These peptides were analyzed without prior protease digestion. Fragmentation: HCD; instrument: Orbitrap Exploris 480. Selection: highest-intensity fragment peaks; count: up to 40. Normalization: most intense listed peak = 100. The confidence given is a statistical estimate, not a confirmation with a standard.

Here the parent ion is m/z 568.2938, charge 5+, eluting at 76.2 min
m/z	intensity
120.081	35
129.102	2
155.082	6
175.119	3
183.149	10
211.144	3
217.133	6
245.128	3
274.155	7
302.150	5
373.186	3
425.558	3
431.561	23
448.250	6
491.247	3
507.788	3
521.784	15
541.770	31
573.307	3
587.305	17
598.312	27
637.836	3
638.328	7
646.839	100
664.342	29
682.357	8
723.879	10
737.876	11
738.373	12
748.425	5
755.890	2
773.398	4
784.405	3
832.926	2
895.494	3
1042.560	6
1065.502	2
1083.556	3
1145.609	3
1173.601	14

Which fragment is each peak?
175.119: y1 +R
491.247: y8²⁺
541.770: y9²⁺ +T
598.312: y10²⁺ +L
646.839: y11²⁺ +P
431.561: y11³⁺
682.357: y12²⁺ +A
755.890: y13²⁺ +F
784.405: y14²⁺ +G
832.926: y15²⁺ +P
245.128: b2 +PF
748.425: b6
895.494: b7 +F
448.250: b7²⁺
1042.560: b8 +F
521.784: b8²⁺
1173.601: b9 +M
587.305: b9²⁺
664.342: b11²⁺ +PG
737.876: b12²⁺ +F
773.398: b13²⁺ +A
1065.502: y9-NH3
637.836: y11-H2O²⁺
638.328: y11-NH3²⁺
217.133: a2
1145.609: a9
155.082: int(PG)
183.149: int(PL-CO)
211.144: int(PL)
302.150: int(PGF)
373.186: int(PGFA)
120.081: imm(F)
738.373: b12²⁺+i

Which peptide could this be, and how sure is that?
* PFPRLHFFMPGFAPLTSRGSQQYR | 99%

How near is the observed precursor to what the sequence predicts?
Theory gives m/z 568.2950; the error is then -2.0 ppm.

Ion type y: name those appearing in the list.
y1, y8, y9, y10, y11, y12, y13, y14 and y15.

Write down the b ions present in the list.
b2, b6, b7, b8, b9, b11, b12 and b13.

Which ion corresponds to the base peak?
m/z 646.839 is due to y11²⁺, that is, the last 11 residues (PLTSRGSQQYR), charge 2+.